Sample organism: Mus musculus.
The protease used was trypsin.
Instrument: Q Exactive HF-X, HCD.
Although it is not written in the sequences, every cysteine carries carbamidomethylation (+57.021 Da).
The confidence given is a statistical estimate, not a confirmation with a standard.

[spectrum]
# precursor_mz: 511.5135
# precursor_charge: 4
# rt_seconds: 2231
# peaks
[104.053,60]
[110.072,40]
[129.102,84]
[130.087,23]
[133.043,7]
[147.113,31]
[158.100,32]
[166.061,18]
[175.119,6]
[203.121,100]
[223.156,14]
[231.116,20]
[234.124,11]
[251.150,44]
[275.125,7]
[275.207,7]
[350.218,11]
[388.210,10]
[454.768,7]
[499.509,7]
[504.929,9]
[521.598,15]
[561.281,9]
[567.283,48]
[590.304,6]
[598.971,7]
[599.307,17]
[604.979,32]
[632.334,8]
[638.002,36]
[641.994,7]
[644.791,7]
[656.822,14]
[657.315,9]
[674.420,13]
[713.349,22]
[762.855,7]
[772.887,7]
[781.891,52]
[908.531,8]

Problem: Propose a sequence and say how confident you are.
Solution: MVIHHLDECPHSQALKK, 0.99

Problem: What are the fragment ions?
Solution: y1 at 147.11, y2 at 275.21, y6 at 674.42, y8 at 908.53, y8^2 at 454.77, y10^2 at 599.31, y11^2 at 656.82, y13^2 at 781.89, y13^3 at 521.60, y14^3 at 567.28, y15^3 at 604.98, y16^3 at 638.00, b2 at 231.12, y1-18 at 129.10, y1-17 at 130.09, y10-18^2 at 590.30, y13-18^2 at 772.89, a2 at 203.12, internal-IH-28 at 223.16, internal-IH at 251.15, internal-HH at 275.13, internal-VIH at 350.22, internal-IHH at 388.21, imm. M at 104.05, imm. H at 110.07, imm. C(cam) at 133.04

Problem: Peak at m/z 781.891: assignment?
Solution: Peak at m/z 781.891, assigned y13^2: the last 13 residues (HLDECPHSQALKK), charge 2+.

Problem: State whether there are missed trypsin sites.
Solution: Cleavage did not occur after K16; the total is 1.

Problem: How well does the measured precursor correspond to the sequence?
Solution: Theoretical m/z = 511.5120, thus error = +2.9 ppm.

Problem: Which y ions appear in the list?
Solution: y1, y2, y6, y8, y10, y11, y13, y14, y15 and y16.